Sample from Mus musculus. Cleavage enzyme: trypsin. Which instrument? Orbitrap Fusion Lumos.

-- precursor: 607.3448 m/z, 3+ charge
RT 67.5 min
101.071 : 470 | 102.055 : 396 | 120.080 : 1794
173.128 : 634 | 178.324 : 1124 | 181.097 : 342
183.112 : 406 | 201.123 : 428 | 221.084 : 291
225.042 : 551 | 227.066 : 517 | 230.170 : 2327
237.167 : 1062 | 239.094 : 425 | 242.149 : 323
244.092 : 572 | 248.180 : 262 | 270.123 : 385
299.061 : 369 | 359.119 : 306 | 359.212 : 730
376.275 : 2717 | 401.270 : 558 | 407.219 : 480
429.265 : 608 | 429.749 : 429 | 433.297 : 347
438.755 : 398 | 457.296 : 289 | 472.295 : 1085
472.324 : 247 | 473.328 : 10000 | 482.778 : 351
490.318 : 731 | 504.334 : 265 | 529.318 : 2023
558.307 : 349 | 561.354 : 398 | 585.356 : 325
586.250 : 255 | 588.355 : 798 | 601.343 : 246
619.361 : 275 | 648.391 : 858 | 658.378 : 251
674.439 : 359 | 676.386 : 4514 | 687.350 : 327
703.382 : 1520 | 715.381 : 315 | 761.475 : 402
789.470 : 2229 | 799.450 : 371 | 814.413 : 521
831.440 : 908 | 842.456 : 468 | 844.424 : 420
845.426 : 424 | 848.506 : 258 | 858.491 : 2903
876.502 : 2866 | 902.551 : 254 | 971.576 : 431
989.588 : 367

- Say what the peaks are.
  376.275 [y1 +K(tmt)], 473.328 [y2 +P], 237.167 [y2²⁺], 588.355 [y3 +D], 703.382 [y4 +D], 831.440 [y5 +Q], 359.212 [b1 +(tmt)-Q(deam)], 472.295 [b2 +I], 529.318 [b3 +G], 676.386 [b4 +F], 789.470 [b5 +L], 876.502 [b6 +S], 989.588 [b7 +L], 814.413 [y5-NH3], 407.219 [y5-H2O²⁺], 658.378 [b4-H2O], 858.491 [b6-H2O], 971.576 [b7-H2O], 648.391 [a4], 761.475 [a5], 848.506 [a6], 601.343 [p-H2O³⁺], 173.128 [internal LS-CO], 183.112 [internal LS-H2O], 201.123 [internal LS], 242.149 [internal LQ], 244.092 [internal QD], 359.119 [internal QDD], 101.071 [Imm-Q], 120.080 [Imm-F], 230.170 [whole tag]

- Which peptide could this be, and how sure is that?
  (tmt)-Q(deam)IGFLSLQDDPK(tmt)
Confidence: secure, 99%

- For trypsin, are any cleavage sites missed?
  Zero.

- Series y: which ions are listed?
  y1, y2, y3, y4 and y5.

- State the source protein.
  Nebulin (Neb, A0A571BF58), residues 1582 to 1593.

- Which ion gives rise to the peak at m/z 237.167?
  The signal at m/z 237.167 is annotated y2²⁺: the last 2 residues (PK), charge 2+.